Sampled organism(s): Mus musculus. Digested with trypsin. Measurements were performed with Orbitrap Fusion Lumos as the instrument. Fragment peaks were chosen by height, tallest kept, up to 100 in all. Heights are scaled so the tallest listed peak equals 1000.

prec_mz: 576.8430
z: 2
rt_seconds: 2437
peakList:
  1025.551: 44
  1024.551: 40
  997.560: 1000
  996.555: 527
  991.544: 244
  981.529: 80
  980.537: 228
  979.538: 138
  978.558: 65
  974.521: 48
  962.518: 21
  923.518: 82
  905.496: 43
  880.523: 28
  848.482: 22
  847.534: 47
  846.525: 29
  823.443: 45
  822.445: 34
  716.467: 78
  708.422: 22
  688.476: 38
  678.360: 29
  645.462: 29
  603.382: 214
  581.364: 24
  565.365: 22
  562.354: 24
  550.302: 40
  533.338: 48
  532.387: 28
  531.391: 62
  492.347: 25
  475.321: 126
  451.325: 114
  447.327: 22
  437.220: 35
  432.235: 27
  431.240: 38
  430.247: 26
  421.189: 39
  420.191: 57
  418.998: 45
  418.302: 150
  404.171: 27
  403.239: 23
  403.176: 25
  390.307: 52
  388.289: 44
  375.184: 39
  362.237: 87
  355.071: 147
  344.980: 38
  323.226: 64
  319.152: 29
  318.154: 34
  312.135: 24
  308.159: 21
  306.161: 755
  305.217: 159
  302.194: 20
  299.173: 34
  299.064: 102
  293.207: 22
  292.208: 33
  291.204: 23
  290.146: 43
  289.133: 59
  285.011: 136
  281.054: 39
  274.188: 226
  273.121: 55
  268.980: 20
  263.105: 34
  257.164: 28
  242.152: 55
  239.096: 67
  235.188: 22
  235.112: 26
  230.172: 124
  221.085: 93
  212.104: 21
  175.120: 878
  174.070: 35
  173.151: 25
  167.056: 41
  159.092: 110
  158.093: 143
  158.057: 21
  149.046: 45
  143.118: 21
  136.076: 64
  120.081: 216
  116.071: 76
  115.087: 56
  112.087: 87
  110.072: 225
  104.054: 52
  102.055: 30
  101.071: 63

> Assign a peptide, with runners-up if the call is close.
* [TMTpro]-GIQLFDR: secure

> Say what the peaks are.
- 175.120: y1
- 290.146: y2
- 437.220: y3
- 550.302: y4
- 678.360: y5
- 362.237: b1
- 475.321: b2
- 603.382: b3
- 716.467: b4
- 978.558: b6
- 158.093: y1-NH3
- 273.121: y2-NH3
- 420.191: y3-NH3
- 447.327: a2
- 688.476: a4
- 101.071: immonium Q
- 112.087: immonium R-NH3
- 120.081: immonium F
- 305.217: cleaved tag

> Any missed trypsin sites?
Zero.